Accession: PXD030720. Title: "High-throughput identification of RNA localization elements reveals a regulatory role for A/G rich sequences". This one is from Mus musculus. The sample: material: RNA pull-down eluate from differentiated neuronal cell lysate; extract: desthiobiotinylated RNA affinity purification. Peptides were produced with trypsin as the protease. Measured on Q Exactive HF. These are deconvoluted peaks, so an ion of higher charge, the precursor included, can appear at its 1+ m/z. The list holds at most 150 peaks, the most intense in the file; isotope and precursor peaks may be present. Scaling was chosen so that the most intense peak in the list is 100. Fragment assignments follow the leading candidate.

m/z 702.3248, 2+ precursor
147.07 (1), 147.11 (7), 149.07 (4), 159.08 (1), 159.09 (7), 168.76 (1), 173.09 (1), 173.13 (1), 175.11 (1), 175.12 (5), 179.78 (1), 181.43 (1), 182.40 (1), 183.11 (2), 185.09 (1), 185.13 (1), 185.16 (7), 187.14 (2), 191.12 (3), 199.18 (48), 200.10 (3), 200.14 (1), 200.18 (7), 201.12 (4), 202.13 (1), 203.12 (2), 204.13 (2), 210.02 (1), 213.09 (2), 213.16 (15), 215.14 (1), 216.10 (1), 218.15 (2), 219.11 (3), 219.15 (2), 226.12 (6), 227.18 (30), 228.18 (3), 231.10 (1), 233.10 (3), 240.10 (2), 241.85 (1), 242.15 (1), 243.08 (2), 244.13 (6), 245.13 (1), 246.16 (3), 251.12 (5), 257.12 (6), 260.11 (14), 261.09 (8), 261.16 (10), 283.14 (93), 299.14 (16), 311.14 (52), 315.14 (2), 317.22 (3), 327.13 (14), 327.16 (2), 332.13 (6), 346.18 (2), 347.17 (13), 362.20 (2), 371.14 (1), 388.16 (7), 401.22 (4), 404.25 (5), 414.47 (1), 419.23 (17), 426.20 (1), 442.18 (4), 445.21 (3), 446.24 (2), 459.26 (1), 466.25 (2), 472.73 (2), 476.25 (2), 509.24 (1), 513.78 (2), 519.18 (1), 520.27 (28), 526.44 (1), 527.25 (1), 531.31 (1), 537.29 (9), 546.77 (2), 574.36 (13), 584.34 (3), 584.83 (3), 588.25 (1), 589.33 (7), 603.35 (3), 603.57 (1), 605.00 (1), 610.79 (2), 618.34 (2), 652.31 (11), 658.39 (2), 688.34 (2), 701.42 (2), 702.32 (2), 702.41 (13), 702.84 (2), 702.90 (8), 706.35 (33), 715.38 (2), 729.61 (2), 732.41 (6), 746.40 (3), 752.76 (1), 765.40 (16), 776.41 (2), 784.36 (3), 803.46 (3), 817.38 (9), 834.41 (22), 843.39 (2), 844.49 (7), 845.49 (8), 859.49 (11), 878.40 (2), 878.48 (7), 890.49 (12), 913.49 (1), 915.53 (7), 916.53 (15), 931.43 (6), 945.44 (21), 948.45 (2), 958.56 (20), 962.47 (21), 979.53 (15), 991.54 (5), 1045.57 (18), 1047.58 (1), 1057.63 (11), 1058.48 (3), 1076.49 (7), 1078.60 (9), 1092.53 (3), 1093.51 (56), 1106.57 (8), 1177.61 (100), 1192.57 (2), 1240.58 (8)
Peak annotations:
y1 147.11
Imm-W 159.09
y2-NH3 244.13
y2-NH3 M+1 245.13
y2 261.16
a2 283.14
b2 311.14
y3 362.20
internal-MQQ 388.16
y4-H2O 401.22
y4 419.23
b3 442.18
y8-H2O(2+) 472.73
y5 520.27
y6-H2O 688.34
y6 706.35
y7-NH3 817.38
y7 834.41
y8-NH3 945.44
y8 962.47
y9-NH3 1076.49
y9 1093.51
y10 1240.58
Peptide matches:
* YFMQQWTGTNK (near certain)
Modifications: none; Calculated mass: 1402.6340 Da; Explained intensity: 38%; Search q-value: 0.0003; From protein: Microtubule-associated protein 1B (Map1b, P14873); Location: 436-446; Organism: Mus musculus; Precursor neutral mass: 1402.635 Da; Termini: one end was not made by the enzyme